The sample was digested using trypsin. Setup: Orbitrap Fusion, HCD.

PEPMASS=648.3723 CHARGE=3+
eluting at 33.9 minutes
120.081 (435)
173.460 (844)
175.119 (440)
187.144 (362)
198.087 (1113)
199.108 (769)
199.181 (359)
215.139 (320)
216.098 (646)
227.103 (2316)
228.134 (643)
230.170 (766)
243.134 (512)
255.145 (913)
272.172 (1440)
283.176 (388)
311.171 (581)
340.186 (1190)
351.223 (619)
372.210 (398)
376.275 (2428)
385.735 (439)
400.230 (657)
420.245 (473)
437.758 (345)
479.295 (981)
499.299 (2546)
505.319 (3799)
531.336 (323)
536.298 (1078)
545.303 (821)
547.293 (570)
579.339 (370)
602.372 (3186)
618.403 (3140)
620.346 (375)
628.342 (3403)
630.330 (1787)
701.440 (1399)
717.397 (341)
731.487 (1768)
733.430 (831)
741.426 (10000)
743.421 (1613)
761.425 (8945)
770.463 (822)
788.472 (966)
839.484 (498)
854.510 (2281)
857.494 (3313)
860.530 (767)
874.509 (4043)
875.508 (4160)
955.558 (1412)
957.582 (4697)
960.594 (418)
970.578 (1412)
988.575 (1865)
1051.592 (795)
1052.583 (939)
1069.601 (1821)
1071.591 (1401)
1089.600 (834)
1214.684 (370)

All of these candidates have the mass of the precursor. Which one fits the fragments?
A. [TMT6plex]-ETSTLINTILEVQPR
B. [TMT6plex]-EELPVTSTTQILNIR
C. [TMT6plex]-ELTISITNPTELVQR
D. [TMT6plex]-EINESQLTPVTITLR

Answer A: [TMT6plex]-ETSTLINTILEVQPR. Count of matched b and y ions: 13 for A, 1 for B, 1 for C and 1 for D.

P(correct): 99%
What each peak is: 741.426 y6, 761.425 b5, 875.508 b6 isotope, 874.509 b6, 628.342 y5, 499.299 y4, 854.510 y7, 1069.601 y9, 630.330 b4-H2O, 743.421 b5-H2O, 272.172 y2, 955.558 y8, 1071.591 b8-H2O, 198.087 internal NT-H2O, 1052.583 y9-NH3, 255.145 y2-NH3, 1089.600 b8, 733.430 a5, 1051.592 y9-H2O, 230.170 tag ion, 400.230 y3, 216.098 internal NT, 228.134 internal IN, 547.293 b3, 243.134 internal LE, 175.119 y1, 187.144 internal TL-CO, 215.139 internal TL